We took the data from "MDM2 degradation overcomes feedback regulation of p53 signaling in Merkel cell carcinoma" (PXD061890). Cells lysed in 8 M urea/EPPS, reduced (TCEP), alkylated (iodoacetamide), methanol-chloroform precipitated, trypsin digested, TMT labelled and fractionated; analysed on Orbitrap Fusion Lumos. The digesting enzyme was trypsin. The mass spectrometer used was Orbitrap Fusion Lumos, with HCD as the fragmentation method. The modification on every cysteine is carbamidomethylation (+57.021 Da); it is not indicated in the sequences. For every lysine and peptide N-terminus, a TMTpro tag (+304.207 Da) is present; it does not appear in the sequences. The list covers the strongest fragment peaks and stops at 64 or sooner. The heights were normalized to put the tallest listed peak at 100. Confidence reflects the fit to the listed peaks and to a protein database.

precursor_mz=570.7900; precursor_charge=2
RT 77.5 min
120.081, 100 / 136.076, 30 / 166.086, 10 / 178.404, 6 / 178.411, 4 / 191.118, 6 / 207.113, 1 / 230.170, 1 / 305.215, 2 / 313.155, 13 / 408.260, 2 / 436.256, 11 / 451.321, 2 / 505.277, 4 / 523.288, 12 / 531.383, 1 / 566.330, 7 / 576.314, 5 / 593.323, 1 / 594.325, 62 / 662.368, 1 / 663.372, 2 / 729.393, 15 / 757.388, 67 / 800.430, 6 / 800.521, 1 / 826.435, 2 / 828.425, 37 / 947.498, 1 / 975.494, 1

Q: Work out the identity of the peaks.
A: imm(F) = 120.081 | imm(Y) = 136.076 | y1 = 166.086 | cleaved tag = 305.215 | y2 = 313.155 | a1 = 408.260 | b1 = 436.256 | b2-H2O = 505.277 | b2 = 523.288 | a3 = 566.330 | b3-H2O = 576.314 | b3 = 594.325 | a4 = 729.393 | b4 = 757.388 | a5 = 800.430 | b5 = 828.425 | a6 = 947.498 | b6 = 975.494

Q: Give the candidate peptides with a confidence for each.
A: MSAYAFF, probability 99%

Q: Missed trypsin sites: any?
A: Count: 0.

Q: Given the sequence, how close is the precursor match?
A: Calculation gives m/z 570.7896, hence an error of +0.7 ppm.